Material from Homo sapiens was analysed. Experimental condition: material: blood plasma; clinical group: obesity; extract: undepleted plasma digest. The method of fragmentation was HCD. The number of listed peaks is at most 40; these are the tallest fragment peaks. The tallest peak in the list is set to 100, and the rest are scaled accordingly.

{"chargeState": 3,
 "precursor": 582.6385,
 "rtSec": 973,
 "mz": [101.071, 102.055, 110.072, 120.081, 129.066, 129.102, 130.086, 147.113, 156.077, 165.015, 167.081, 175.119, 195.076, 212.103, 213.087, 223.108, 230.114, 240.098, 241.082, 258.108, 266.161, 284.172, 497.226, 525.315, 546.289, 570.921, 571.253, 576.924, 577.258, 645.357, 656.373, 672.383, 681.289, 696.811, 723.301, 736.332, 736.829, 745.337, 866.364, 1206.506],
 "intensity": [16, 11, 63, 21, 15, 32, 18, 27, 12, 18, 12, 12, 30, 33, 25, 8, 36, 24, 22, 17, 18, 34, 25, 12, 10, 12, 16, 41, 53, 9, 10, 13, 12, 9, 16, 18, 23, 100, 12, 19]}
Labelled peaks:
147.11: y1+ +K
546.29: y5+
645.36: y6+ +V
656.37: b7+
129.10: y1-H2O+
130.09: y1-NH3+
120.08: b2-H2O++
101.07: imm. Q
102.06: imm. E
Peptide call: KQVGSGVTTDQVQAEAK, probability 0.90
Modifications: none
Explained intensity: 17%
Backbone bonds with an ion: 4 of 16
Observed mass: 1744.894 Da
Stretches of unproven order: K1-V7, T8-Q11, Q13-A16